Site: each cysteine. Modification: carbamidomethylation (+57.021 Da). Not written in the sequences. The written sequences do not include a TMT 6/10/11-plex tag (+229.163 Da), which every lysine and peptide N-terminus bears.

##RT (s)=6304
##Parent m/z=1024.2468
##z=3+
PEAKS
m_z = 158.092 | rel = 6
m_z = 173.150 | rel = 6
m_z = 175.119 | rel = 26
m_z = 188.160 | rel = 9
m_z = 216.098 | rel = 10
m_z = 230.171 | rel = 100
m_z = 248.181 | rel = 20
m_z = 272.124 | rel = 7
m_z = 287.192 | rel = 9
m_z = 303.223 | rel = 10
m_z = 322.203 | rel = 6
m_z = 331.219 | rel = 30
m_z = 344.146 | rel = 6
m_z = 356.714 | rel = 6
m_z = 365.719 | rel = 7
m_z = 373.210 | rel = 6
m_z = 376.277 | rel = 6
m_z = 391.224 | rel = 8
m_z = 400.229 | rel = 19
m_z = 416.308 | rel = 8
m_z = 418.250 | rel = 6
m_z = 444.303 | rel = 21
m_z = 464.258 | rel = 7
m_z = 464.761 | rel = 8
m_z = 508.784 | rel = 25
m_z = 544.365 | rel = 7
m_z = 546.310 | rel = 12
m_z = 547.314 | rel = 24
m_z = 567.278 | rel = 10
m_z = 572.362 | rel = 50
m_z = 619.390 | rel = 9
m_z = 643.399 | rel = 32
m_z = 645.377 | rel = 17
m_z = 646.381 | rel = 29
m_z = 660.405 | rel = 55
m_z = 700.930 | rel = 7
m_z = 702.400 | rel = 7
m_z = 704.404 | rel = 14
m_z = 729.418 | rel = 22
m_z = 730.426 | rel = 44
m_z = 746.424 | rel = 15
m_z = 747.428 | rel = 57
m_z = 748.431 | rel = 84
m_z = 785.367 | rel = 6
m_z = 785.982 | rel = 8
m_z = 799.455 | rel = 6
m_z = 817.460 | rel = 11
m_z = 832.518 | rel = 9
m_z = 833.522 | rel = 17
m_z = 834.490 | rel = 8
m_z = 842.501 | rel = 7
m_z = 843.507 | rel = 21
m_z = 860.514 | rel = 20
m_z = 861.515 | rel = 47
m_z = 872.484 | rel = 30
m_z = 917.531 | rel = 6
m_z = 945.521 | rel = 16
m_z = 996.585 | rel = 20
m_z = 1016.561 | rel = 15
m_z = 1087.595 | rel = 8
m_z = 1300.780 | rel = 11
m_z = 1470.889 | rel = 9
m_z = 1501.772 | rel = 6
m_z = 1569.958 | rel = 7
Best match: TLQASSQAAAEVDVAVAKPDLTSALR (firm)
Mods: only the fixed ones
Calculated monoisotopic mass: 3069.7076 Da
Precursor mass error: +3.6 ppm
Matched intensity: 46%
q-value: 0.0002
Specificity: one end was not made by the enzyme
Order taken from the database: A10-D13, A15-V16, A17-K18, P19-D20, L21-L25
What each peak is:
y(1) +R: 175.119
y(6): 660.405
y(8) +PD: 872.484
y(10) +AK: 1300.780
y(12) +AV: 1470.889
y(13) +V: 1569.958
b(1) +T: 331.219
b(2) +L: 444.303
b(3) +Q: 572.362
b(4) +A: 643.399
b(5) +S: 730.426
b(6) +S: 817.460
b(7) +Q: 945.521
b(8) +A: 1016.561
b(9) +A: 1087.595
b(13): 1501.772
y(1)-NH3: 158.092
b(6)-H2O: 799.455
a(1): 303.223
a(2): 416.308
a(3): 544.365
a(7): 917.531
int. AAE: 272.124
int. EVD: 344.146
int. LTSA: 373.210
intact tag: 230.171

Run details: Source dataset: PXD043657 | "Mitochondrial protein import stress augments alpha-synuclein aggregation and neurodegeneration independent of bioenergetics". The sample was prepared from Mus musculus. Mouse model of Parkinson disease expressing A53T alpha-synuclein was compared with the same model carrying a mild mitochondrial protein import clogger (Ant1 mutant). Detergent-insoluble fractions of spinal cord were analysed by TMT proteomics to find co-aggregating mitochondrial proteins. Conditions of this sample: material: spinal cord, Triton X-100 insoluble fraction; extract: 0.5% Triton X-100 insoluble fraction. The digesting enzyme was trypsin. Instrument | Orbitrap Fusion Lumos.